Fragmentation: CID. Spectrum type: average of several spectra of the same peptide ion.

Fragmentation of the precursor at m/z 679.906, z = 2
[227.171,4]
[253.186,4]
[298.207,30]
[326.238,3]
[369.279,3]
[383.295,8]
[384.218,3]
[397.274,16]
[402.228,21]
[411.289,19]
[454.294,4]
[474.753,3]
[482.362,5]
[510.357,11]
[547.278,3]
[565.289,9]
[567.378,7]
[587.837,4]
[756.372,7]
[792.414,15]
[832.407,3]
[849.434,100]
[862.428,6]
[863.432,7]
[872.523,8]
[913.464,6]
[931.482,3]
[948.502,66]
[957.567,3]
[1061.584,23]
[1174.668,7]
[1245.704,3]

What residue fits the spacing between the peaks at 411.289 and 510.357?
Subtraction gives 99.068, which matches the residue mass of valine (V) (99.068).

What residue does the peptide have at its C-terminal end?
Lysine, written K.

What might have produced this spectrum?
IALLVGINYPGTK (99%)

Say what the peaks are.
402.228 y4; 565.289 y5; 792.414 y7; 849.434 y8; 948.502 y9; 474.753 y9(2+); 1061.584 y10; 1174.668 y11; 587.837 y11(2+); 1245.704 y12; 298.207 b3; 411.289 b4; 510.357 b5; 567.378 b6; 957.567 b9; 384.218 y4-H2O; 547.278 y5-H2O; 832.407 y8-NH3; 931.482 y9-NH3; 383.295 a4; 482.362 a5; 227.171 internal LL; 326.238 internal LLV; 397.274 internal ALLV

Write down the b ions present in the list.
b3, b4, b5, b6 and b9.

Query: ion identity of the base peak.
The peak at m/z 849.434 comes from y8, that is, the last 8 residues (GINYPGTK), charge 1+.

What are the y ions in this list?
y4, y5, y7, y8, y9, y10, y11 and y12.

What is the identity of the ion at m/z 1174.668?
Identity of m/z 1174.668: y11 - the last 11 residues (LLVGINYPGTK), charge 1+.